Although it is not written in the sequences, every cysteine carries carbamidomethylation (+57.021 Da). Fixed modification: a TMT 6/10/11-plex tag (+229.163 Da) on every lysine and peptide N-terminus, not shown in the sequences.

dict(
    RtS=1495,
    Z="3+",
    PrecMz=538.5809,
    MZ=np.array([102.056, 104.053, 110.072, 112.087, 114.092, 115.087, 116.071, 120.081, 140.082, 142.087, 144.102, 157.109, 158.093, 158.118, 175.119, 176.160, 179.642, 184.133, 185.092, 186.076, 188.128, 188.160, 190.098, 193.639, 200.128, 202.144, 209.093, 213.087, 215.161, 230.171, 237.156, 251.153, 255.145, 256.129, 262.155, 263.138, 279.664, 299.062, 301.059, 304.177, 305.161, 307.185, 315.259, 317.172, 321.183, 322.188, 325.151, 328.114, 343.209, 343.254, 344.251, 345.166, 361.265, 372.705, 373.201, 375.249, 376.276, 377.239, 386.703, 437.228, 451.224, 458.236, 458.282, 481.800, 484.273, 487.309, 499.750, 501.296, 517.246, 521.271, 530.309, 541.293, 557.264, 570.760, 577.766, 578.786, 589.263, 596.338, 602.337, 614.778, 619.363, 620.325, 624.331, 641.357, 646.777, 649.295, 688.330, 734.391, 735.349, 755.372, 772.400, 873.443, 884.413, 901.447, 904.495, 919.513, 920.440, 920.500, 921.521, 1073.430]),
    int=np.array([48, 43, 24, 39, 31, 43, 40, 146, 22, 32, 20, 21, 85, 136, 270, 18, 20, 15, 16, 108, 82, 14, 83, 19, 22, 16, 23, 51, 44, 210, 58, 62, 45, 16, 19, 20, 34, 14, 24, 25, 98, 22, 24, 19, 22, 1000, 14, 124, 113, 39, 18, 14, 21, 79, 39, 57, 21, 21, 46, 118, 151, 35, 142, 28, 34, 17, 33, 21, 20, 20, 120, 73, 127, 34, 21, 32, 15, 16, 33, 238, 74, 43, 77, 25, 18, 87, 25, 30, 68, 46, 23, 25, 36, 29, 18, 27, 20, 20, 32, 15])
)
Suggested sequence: RN[Deamidated]GM[Oxidation]MEPDDFR (75%); else RN[Deamidated]GMM[Oxidation]EPDDFR (25%)
Source protein: Alpha-actinin-3 (Actn3, O88990) | Residues: 775-785 | Species: Mus musculus | Measured neutral mass: 1612.721 Da
Annotation (first sequence):
- y2, 322.19
- y1, 175.12
- whole tag, 230.17
- imm F, 120.08
- int(PDD), 328.11
- y2-NH3, 305.16
- y5, 649.30
- y1-NH3, 158.09
- b3-NH3, 541.29
- b2++, 251.15
- imm E, 102.06
- imm M, 104.05
- imm R-NH3, 112.09
- b2-NH3, 484.27
- b3++, 279.66
- b6-CH4SO, 901.45
- b4-CH4SO, 641.36
- b4-NH3, 688.33
- y2-H2O, 304.18
- b5-CH4SO, 772.40
- y1-H2O, 157.11
- b2, 501.30
- precursor-CH4SO+++, 517.25
- b1++, 193.64
- b9++, 646.78
- b8++, 589.26
- y5++, 325.15

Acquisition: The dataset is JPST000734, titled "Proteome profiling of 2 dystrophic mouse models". Derived from Mus musculus. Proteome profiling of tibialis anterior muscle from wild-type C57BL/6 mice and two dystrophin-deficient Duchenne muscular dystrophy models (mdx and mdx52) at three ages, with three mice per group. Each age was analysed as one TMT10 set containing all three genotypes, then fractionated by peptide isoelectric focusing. The protein sample was treated with trypsin for digestion. Mass spectrometer Q Exactive, fragmentation HCD.